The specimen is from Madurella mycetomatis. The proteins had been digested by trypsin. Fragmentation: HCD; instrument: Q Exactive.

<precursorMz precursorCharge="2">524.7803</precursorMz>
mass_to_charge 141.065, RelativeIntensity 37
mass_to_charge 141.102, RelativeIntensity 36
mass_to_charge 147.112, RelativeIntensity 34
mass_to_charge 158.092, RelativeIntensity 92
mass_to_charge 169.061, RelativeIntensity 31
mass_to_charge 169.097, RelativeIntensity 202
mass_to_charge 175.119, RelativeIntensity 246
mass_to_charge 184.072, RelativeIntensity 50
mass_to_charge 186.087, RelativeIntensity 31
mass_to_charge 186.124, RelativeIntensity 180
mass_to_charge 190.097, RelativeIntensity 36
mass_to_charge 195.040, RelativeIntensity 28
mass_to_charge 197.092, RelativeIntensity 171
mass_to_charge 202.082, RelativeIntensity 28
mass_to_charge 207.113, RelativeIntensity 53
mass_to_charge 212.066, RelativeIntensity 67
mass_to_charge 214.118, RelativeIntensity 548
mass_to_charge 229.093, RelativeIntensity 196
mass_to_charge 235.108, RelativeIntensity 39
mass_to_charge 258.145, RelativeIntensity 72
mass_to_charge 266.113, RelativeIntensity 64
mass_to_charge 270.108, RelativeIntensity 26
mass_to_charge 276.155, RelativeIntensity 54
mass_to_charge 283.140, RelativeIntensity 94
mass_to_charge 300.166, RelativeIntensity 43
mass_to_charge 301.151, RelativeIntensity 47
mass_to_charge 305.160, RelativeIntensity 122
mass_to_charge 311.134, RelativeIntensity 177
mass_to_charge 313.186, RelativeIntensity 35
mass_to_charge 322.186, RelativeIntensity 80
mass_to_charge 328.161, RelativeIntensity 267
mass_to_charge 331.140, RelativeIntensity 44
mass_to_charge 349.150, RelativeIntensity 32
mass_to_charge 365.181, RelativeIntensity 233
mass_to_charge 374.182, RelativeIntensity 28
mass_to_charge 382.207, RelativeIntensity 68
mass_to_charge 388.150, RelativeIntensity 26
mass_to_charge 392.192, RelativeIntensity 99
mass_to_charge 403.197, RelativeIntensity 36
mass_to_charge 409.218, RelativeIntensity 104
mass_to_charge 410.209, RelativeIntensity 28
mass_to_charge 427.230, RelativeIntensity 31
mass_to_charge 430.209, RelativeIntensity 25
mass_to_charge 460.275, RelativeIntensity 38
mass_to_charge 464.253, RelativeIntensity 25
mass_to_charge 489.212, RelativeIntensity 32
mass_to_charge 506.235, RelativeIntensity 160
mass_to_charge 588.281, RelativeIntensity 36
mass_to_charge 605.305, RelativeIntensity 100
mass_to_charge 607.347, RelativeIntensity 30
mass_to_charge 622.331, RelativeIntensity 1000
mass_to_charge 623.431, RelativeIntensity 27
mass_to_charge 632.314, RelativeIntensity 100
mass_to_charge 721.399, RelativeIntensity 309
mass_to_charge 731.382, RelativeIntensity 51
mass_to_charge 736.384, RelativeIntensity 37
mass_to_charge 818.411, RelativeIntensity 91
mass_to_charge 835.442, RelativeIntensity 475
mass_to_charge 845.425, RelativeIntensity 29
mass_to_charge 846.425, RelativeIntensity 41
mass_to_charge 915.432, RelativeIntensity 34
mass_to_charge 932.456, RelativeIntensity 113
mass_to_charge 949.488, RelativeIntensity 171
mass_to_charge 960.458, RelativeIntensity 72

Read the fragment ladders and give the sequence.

Precursor at m/z 524.7803 and 2+, hence neutral mass 1047.546 Da.

Starting from water plus a proton (19.018), the y series reads from the C-terminus:
y1 175.119: +156.101 = R
y2 322.186: +147.067 = F
y3 409.218: +87.032 = S
y5 622.331: +213.113 = a gap that may be G + R, or N + V (this step gives no order)
y6 721.399: +99.068 = V
y7 835.442: +114.043 = N
y8 949.488: +114.046 = N
Difference between MH+ and the last y ion: 99.07 = V

The b ions, taken from the N-terminus, build up from a proton (1.007):
b2 214.118: +213.111 = a gap that may be G + R, or N + V (this step gives no order)
b3 328.161: +114.043 = N
b4 427.230: +99.069 = V

So far the sequence reads VNNV<gap 213.113>SFR, with masses in place of the unread parts.

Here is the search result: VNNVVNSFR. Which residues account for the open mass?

The gap of 213.113 is VN, calculated 213.111.
Total: 1047.546 Da calculated, 1047.546 Da from the precursor.

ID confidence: 99%
Fragment assignments: 158.092 is y1-NH3; 175.119 is y1; 184.072 is internal-NS-H2O; 186.124 is a2; 197.092 is b2-NH3; 202.082 is internal-NS; 207.113 is internal-SF-CO; 214.118 is b2; 229.093 is internal-NN; 235.108 is internal-SF; 283.140 is internal-VNS-H2O; 300.166 is a3; 301.151 is internal-VNS; 305.160 is y2-NH3; 311.134 is b3-NH3; 313.186 is internal-NVV; 322.186 is y2; 328.161 is b3; 331.140 is internal-NSF-H2O; 349.150 is internal-NSF; 392.192 is y3-NH3; 409.218 is y3; 427.230 is b4; 506.235 is y4-NH3; 605.305 is y5-NH3; 622.331 is y5; 721.399 is y6; 818.411 is y7-NH3; 835.442 is y7; 932.456 is y8-NH3; 949.488 is y8